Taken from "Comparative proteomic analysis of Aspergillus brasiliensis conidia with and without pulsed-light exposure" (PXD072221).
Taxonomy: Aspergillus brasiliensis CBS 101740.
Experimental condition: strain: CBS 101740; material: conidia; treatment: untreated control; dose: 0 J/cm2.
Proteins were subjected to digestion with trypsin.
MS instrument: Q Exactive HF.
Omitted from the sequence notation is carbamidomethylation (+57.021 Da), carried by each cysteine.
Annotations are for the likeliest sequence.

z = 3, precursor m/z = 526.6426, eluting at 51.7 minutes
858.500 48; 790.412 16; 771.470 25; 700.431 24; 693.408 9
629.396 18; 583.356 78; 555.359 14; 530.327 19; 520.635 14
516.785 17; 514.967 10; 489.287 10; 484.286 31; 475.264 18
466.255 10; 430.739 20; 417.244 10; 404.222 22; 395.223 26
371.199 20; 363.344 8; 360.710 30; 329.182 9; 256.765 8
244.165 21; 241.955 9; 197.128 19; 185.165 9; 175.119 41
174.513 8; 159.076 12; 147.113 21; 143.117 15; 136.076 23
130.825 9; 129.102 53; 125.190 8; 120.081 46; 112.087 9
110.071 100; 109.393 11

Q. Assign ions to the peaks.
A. immonium H at 110.071, b5+ at 583.356, y8+ at 858.500, b2-NH3++ at 120.081, y1+ at 175.119, b4+ at 484.286, b6++ at 360.710, b7-H2O++ at 395.223, y7+ at 771.470, y6+ at 700.431, b7++ at 404.222, b8-H2O++ at 430.739, b3+ at 371.199, y4+ at 530.327, b9++ at 475.264, y5+ at 629.396, b7-NH3+ at 790.412, prec-H2O+++ at 520.635, a5+ at 555.359, int. SA at 159.076, b9-H2O++ at 466.255, y3+ at 417.244, immonium R-NH3 at 112.087, int. SAAV at 329.182

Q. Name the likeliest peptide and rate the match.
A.
- RVDLVHSAAVILER: 99%